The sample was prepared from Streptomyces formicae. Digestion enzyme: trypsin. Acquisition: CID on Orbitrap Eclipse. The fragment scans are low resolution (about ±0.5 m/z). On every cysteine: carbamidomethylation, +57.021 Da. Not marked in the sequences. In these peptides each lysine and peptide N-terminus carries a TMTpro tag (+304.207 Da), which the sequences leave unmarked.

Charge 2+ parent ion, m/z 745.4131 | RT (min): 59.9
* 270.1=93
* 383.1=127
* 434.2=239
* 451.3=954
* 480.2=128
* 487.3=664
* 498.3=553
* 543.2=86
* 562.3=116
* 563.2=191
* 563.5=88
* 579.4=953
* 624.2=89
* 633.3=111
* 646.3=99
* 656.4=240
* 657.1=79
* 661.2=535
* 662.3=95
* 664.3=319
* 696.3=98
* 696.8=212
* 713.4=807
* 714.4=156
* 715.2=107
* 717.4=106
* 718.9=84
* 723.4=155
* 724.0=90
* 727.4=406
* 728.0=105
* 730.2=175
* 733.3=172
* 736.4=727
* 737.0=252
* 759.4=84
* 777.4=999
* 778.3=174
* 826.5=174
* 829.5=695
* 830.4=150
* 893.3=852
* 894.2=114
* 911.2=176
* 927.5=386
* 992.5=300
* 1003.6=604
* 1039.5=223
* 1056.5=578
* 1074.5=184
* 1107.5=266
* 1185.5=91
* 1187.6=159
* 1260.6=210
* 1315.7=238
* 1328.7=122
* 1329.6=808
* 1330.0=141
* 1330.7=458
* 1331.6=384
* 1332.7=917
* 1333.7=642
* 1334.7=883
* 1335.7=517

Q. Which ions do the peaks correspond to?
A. 434.2 b1; 487.3 y4; 563.2 b2; 646.3 b3-H2O; 664.3 b3; 713.4 y6; 714.4 y6 13C; 736.4 prec-H2O^2; 759.4 b4-H2O; 777.4 b4; 778.3 b4 13C; 826.5 y7; 927.5 y8; 1003.6 b6; 1056.5 y9; 1074.5 b7; 1187.6 b8; 1315.7 b9

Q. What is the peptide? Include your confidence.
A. EETIPEALQR
Chance of being right: 0.99

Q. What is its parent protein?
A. Nudix hydrolase family protein (KY5_4215c, A0A291QCP4), residues 43 to 52.

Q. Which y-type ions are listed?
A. y4, y6, y7, y8 and y9.

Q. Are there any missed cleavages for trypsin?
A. Missed sites: 0.

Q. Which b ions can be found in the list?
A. b1, b2, b3, b4, b6, b7, b8 and b9.